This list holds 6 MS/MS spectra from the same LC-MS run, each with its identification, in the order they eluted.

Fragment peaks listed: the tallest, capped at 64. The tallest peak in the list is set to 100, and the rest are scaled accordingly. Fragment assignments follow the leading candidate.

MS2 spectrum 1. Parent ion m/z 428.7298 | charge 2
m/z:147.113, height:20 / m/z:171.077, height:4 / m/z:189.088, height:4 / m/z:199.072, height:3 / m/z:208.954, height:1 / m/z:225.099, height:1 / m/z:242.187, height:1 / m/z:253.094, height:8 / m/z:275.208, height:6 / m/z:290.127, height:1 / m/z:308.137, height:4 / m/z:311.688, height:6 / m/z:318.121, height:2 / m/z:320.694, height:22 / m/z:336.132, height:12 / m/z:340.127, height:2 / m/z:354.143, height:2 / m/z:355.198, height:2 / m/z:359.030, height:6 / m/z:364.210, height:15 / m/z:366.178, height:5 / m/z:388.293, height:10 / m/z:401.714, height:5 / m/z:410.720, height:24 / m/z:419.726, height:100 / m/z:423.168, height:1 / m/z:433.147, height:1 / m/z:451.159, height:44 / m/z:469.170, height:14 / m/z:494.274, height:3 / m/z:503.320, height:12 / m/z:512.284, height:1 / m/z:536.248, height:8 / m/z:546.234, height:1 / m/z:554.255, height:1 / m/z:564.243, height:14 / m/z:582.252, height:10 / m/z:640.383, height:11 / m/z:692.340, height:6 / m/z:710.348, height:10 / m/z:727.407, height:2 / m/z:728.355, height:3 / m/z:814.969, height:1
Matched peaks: y1 +K 147.113; y2 +K 275.208; y3 +L 388.293; y4 +D 503.320; y5 +H 640.383; y5^2 320.694; y6 +S 727.407; y6^2 364.210; b3 +ESH 354.143; b4 +D 469.170; b5 +L 582.252; b6 +K 710.348; y5-18^2 311.688; b2-18 199.072; b3-18 336.132; b4-18 451.159; b5-18 564.243; b6-18 692.340; a2 189.088; a5 554.255; precursor-18^2 419.726; internal-SH 225.099; internal-LK 242.187; internal-HD 253.094; internal-SHD 340.127; internal-HDL 366.178; internal-HDLK 494.274
Suggested sequence: ESHDLKK, 0.99
Calculated mass: 855.4450 Da; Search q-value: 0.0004; Neutral mass: 855.445 Da

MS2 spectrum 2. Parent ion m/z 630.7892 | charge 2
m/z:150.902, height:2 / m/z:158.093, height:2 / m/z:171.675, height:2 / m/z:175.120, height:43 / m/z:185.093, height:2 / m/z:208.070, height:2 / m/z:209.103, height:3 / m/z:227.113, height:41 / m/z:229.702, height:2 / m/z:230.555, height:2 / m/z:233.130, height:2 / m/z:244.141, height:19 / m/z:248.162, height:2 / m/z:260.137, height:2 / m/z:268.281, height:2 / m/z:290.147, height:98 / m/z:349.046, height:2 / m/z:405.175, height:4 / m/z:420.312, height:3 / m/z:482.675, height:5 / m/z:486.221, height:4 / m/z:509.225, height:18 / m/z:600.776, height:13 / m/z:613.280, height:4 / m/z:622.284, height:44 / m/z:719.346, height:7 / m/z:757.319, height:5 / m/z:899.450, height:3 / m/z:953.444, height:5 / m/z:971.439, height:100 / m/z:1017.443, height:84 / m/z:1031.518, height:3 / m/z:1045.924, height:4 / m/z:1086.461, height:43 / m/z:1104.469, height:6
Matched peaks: y1 +R 175.120; y2 +D 290.147; y3 +D 405.175; y6 +SQH 757.319; y8 +PY 1017.443; y8^2 509.225; b2 +SR 244.141; b6 719.346; b8 +HD 971.439; b8^2 486.221; b9 +D 1086.461; y1-17 158.093; b2-17 227.113; precursor-17^2 622.284; internal-PYSQH 613.280
Suggested sequence: SRPYSQHDDR, 0.99
Calculated mass: 1259.5643 Da; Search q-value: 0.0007; Neutral mass: 1259.564 Da

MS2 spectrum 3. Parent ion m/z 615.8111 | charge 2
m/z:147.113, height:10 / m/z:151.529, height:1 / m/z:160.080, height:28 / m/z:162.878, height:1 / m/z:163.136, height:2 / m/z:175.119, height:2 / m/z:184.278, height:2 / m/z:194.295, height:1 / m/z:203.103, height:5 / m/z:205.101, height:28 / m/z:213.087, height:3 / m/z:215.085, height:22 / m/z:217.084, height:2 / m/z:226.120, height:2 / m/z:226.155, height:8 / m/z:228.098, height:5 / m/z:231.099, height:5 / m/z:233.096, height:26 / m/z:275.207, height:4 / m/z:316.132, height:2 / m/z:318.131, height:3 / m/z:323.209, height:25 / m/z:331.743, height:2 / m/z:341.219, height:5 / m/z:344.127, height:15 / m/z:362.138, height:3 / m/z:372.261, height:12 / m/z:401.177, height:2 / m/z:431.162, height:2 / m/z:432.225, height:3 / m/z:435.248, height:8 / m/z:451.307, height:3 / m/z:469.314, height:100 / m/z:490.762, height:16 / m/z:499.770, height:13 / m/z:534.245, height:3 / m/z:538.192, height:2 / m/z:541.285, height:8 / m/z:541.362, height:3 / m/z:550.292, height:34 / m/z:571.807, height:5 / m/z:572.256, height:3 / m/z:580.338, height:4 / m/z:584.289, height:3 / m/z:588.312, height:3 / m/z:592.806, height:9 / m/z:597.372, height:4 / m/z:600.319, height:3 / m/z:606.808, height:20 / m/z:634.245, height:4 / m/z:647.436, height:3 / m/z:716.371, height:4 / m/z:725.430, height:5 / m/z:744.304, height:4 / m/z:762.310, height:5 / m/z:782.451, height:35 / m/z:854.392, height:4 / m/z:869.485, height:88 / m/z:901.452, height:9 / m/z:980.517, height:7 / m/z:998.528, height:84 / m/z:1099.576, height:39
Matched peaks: y1 +K 147.113; y2 +K 275.207; y3 +P 372.261; y4 +P 469.314; y5 +Q 597.372; y6 +Q 725.430; y7 +G 782.451; y8 +S 869.485; y8^2 435.248; y9 +E 998.528; y9^2 499.770; y10 +T 1099.576; y10^2 550.292; b2 +MT 233.096; b3 +E 362.138; b6 +SGQ 634.245; b7 +Q 762.310; y9-18 980.517; y9-18^2 490.762; y10-18^2 541.285; b2-18 215.085; b3-18 344.127; b4-18 431.162; b7-18 744.304; b10-17^2 534.245; a2 205.101; precursor-18^2 606.808; internal-TE-28 203.103; internal-TE-18 213.087; internal-ES 217.084; internal-QP 226.120; internal-PK 226.155; internal-TE 231.099; internal-TES 318.131; internal-PPK 323.209; internal-SGQQ 401.177
Suggested sequence: MTESGQQPPKK, 0.99
Calculated mass: 1229.6074 Da; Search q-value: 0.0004; Neutral mass: 1229.608 Da

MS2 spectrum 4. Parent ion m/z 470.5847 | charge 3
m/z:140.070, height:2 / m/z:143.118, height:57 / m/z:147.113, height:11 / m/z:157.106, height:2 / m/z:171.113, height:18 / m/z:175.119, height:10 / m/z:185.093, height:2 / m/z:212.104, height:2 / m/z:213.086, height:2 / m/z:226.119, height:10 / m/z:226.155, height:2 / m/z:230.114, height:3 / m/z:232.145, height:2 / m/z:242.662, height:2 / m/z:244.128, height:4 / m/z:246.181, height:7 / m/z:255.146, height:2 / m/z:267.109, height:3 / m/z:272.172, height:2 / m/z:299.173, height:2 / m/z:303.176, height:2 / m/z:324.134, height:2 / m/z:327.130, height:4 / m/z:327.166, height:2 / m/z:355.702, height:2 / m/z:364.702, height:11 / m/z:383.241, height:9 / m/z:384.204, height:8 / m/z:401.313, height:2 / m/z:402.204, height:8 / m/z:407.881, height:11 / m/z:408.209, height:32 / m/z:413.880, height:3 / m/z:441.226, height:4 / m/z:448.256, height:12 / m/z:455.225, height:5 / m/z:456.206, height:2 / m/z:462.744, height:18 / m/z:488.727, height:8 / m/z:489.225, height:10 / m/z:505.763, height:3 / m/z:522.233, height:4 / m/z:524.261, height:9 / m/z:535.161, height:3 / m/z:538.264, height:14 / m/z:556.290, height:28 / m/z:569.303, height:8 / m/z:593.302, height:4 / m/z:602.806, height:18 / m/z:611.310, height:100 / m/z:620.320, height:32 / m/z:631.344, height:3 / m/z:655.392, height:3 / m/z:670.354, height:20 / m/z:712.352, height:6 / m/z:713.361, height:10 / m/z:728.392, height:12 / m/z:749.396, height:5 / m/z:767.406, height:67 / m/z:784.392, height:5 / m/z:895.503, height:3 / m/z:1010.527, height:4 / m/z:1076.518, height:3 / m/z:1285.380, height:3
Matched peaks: y1 +K 147.113; y2 +V 246.181; y3 +H 383.241; y5 +GE 569.303; y6 +T 670.354; y7 +P 767.406; y7^2 384.204; y8 +K 895.503; y8^2 448.256; y9 +D 1010.527; y9^2 505.763; y10^2 +T 556.290; y11^2 +Q 620.320; y11^3 413.880; b2 +AV 171.113; b3 +Q 299.173; y6-17^2 327.166; y7-18 749.396; y11-18^2 611.310; b9-17^2 441.226; a2 143.118; internal-QT-18 212.104; internal-KP 226.155; internal-QT 230.114; internal-DK 244.128; internal-EH 267.109; internal-PTGEH 522.233
Suggested sequence: AVQTDKPTGEHVK, 0.99
Calculated mass: 1408.7310 Da; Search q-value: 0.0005; Neutral mass: 1408.732 Da

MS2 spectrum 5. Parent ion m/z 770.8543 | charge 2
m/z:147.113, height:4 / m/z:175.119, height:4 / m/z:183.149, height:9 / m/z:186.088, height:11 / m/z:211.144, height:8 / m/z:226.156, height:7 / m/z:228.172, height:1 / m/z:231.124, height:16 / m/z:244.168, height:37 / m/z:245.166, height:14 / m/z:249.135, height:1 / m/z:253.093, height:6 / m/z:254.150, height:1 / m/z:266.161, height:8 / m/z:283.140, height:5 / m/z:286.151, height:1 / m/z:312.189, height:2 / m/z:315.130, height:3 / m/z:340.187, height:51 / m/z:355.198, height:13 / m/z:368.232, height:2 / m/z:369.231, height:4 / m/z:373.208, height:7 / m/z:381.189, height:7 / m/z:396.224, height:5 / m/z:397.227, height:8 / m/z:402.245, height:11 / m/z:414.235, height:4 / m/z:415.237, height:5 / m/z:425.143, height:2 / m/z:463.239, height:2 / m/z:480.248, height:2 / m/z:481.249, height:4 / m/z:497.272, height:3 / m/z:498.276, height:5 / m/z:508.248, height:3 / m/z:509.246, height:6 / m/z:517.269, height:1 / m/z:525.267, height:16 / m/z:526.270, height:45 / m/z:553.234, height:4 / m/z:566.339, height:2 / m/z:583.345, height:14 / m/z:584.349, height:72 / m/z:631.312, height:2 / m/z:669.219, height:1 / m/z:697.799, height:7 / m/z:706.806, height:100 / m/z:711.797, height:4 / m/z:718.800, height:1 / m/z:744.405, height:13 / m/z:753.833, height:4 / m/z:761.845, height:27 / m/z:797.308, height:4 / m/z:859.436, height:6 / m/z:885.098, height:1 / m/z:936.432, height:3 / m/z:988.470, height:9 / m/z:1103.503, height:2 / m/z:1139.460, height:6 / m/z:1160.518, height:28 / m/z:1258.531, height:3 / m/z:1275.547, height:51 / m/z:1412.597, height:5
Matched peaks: y1 +R 175.119; y3 +VQ 402.245; y4 +D 517.269; y5 +N 631.312; y6 +L 744.405; y7 +D 859.436; y8 +E 988.470; y9 +D 1103.503; y10 +G 1160.518; y11 +D 1275.547; y12 +H 1412.597; y12^2 706.806; b2 +KH 266.161; b3 +D 381.189; b5 +GD 553.234; b7 +ED 797.308; b10 +LND 1139.460; y2-17 286.151; y11-17 1258.531; y12-18^2 697.799; b2-17 249.135; precursor-18^2 761.845; internal-HD 253.093; internal-HDGD 425.143
Suggested sequence: KHDGDEDLNDVQR, 0.99
Calculated mass: 1539.6914 Da; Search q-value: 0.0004; Neutral mass: 1539.694 Da

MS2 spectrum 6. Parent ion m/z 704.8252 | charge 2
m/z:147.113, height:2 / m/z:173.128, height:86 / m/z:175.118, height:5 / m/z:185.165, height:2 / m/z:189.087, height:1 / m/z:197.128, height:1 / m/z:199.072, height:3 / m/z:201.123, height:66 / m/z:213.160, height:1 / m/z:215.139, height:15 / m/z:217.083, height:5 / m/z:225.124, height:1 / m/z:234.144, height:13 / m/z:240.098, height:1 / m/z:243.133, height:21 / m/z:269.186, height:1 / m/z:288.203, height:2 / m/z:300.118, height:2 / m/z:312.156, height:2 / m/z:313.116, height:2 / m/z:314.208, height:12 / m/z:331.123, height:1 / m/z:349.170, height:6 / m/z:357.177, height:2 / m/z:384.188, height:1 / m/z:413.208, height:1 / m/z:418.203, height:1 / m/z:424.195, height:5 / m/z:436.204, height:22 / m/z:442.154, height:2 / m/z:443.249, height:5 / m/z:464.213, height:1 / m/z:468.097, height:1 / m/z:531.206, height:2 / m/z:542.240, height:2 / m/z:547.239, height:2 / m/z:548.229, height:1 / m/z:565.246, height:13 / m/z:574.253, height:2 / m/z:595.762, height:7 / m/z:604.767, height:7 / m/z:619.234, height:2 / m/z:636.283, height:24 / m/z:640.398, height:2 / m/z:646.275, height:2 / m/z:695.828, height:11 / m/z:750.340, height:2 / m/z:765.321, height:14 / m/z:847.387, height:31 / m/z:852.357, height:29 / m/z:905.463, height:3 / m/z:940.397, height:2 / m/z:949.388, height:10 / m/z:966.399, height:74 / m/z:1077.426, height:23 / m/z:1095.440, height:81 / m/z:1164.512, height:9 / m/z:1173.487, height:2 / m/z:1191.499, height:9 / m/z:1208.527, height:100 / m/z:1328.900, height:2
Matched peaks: y1 +K 147.113; y2 +S 234.144; y3 +D 349.170; y4 +S 436.204; y5 +E 565.246; y6 +A 636.283; y7 +E 765.321; y8 +S 852.357; y9 +N 966.399; y10 +E 1095.440; y10^2 548.229; y11 +I 1208.527; y11^2 604.767; b2 +TV 201.123; b3 +I 314.208; b4 +E 443.249; y5-18 547.239; y10-18 1077.426; y11-17 1191.499; y11-18^2 595.762; a2 173.128; internal-VI-28 185.165; internal-SE-28 189.087; internal-SE-18 199.072; internal-VI 213.160; internal-IE-28 215.139; internal-SE 217.083; internal-IE-18 225.124; internal-IE 243.133; internal-ENS-18 313.116; internal-ENS 331.123; internal-IEN 357.177
Suggested sequence: TVIENSEAESDSK, 0.99
Calculated mass: 1407.6365 Da; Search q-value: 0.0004; Neutral mass: 1407.636 Da

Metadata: Sampled organism(s): Arabidopsis thaliana. Enzyme used for proteolysis: trypsin.